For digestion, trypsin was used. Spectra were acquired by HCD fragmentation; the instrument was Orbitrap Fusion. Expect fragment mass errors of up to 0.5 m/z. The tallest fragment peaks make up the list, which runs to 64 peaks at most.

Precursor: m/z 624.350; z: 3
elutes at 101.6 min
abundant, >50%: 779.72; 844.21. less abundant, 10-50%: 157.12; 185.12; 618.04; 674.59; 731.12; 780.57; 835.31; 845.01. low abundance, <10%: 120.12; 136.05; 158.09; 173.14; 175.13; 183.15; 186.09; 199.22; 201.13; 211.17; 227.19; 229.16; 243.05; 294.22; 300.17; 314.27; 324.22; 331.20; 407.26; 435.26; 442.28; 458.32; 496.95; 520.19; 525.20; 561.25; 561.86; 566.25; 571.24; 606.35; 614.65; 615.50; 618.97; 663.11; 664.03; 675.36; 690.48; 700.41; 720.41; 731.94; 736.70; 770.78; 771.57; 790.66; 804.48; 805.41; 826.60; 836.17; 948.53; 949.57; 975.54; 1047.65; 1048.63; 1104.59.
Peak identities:
ion	m/z
y1 +R	175.13
y2 +R	331.20
y8^2	496.95
y9^2 +E	561.25
y10^2 +L	618.04
y11^2 +L	674.59
y12^2 +L	731.12
y13^2 +P	779.72
y14^2 +E	844.21
b2 +AI	185.12
a2 or y1-H2O	157.12
y14-H2O^2 or y14-NH3^2	835.31
Possible sequences:
* AIEPLLLEYLQAGERR, secure
Share of listed intensity explained: 64%; Bonds covered: 9 of 15; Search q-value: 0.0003